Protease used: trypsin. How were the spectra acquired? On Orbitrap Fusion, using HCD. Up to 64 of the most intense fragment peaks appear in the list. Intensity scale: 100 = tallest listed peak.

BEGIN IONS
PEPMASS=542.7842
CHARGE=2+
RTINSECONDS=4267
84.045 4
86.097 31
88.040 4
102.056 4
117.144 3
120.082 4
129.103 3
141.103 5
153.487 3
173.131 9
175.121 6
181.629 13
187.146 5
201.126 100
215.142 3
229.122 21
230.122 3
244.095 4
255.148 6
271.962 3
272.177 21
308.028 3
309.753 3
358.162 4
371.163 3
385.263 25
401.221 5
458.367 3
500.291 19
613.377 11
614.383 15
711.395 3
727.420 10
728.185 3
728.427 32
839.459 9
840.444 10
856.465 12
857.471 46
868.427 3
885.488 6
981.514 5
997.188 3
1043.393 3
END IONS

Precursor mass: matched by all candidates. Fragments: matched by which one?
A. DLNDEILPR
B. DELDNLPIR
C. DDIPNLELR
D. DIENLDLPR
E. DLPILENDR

D fits best. Tally of matched b and y ions: 5 for A, 4 for B, 1 for C, 9 for D and 3 for E.

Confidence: high
Interpreted peaks:
175.12  y1
272.18  y2
385.26  y3
500.29  y4
613.38  y5
727.42  y6
856.47  y7
229.12  b2
358.16  b3
255.15  y2-NH3
88.04  a1
201.13  a2
244.10  internal EN
84.05  imm E-H2O
86.10  imm L/I
102.06  imm E